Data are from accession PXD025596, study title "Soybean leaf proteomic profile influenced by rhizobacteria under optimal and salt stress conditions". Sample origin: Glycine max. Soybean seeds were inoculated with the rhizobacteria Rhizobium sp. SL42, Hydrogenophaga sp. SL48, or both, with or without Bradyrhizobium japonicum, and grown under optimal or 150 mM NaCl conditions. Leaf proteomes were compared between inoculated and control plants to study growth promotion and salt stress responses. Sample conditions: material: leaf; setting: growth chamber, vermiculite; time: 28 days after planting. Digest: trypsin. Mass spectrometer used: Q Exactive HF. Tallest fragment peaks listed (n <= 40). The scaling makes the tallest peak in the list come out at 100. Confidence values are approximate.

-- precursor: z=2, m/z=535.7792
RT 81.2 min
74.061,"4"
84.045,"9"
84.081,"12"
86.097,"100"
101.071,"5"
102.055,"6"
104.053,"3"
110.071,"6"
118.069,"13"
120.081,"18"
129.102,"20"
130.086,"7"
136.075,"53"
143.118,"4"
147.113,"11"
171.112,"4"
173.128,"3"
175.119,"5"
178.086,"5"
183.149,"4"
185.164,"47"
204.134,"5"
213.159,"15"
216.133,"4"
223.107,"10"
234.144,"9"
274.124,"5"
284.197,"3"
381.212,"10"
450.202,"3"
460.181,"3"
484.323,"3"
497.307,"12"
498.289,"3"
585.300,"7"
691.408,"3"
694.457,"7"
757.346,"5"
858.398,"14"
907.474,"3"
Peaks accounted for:
imm(T) 74.061
imm(K-17) 84.081
imm(L/I) 86.097
imm(F) 120.081
y1-18 129.102
y1-17 130.086
y1 147.113
a2 185.164
b2 213.159
y2-18 216.133
y2 234.144
y3 381.212
y5 585.300
y7 757.346
y8 858.398
Possible identities:
- IVTGDGFFSK (0.99)
Formula: C50H75N11O15
Error: -0.5 ppm
Explained intensity: 61%
Bond coverage: 6 of 9
Precursor neutral mass: 1069.544 Da
Order not fixed by the main ion series: I1-V2, G4-D5, G6-F7